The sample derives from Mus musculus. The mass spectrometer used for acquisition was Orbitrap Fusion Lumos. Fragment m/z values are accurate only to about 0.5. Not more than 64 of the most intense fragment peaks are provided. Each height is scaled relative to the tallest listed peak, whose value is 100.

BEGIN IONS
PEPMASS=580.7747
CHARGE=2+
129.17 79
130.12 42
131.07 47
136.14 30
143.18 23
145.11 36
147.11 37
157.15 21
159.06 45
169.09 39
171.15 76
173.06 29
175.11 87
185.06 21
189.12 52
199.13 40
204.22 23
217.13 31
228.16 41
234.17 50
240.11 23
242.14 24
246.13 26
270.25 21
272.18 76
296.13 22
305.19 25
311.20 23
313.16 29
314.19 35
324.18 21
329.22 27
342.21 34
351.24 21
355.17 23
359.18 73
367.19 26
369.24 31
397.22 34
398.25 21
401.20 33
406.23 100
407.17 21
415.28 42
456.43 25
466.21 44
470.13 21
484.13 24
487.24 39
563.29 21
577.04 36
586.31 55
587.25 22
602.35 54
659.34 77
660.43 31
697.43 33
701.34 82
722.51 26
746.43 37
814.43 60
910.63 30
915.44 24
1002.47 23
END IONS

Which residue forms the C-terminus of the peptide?
It is lysine (K).

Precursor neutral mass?
1159.535 Da, from (m/z − 1.00728) × 2.

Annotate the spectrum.
y1+ at 147.11, a2+ at 171.15, b2+ at 199.13, y2+ at 234.17, b3-H2O+ at 296.13, y3+ at 305.19, b3+ at 314.19, y4+ at 406.23, y4+ iso1 at 407.17, b5-H2O+ at 484.13, y6+ at 602.35, y7+ at 659.34, y7+ iso1 at 660.43, y8+ at 746.43

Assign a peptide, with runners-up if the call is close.
[Gln->pyro-Glu]-QSDTSGPVTASK, probability 0.99